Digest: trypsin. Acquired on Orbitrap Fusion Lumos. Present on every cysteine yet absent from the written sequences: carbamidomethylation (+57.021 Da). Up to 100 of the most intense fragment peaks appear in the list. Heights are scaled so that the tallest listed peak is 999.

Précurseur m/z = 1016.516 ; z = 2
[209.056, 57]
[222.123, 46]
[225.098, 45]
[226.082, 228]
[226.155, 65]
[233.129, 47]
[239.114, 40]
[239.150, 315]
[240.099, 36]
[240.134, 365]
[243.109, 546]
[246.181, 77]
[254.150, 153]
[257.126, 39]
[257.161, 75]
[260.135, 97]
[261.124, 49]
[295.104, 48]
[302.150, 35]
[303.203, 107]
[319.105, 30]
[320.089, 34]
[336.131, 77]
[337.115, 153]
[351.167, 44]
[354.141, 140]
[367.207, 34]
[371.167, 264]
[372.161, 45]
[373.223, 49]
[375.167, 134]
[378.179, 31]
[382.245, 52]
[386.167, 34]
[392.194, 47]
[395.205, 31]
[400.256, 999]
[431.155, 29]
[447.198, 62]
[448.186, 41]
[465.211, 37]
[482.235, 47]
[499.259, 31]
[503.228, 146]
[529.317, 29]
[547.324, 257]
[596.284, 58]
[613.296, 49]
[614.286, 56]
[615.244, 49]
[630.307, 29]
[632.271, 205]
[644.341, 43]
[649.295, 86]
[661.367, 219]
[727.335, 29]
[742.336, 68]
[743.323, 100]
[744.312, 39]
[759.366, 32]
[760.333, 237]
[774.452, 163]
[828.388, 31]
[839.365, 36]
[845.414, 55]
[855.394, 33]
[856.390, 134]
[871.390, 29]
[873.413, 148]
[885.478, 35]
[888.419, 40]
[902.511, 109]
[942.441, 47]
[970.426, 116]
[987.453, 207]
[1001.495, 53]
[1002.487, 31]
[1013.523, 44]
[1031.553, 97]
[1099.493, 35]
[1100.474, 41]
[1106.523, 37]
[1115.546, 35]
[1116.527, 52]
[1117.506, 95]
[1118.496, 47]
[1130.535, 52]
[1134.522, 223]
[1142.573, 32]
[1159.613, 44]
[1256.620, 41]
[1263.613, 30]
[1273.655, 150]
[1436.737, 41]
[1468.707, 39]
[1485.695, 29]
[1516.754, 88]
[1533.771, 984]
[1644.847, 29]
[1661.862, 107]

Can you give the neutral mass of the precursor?
The expression (m/z − 1.00728) × 2 evaluates to 2031.017 Da.

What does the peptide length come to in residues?
The peptide has 17 residues.

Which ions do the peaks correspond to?
b2-18 225.10, b2-17 226.08, int KP 226.16, int PY-28 233.13, b2 243.11, y2 246.18, int PGV 254.15, int QQ 257.13, int QK 257.16, int PY 261.12, int FPG 302.15, y3 303.20, b3-17 354.14, b3 371.17, int PYN 375.17, y4-18 382.25, int QEQ 386.17, y4 400.26, b4-17 482.24, b4 499.26, int PYNQ 503.23, y5 547.32, int PYNQE 632.27, y6-17 644.34, y6 661.37, y7 774.45, b7-17 856.39, y8-17 885.48, y8 902.51, y9 1031.55, y10 1159.61, y11-17 1256.62, y11 1273.66, y13-17 1516.75, y13 1533.77, y14-17 1644.85, y14 1661.86

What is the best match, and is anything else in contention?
{"NQQKPYNQEQLNFPGVK": "firm"}

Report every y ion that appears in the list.
y2, y3, y4, y5, y6, y7, y8, y9, y10, y11, y13 and y14.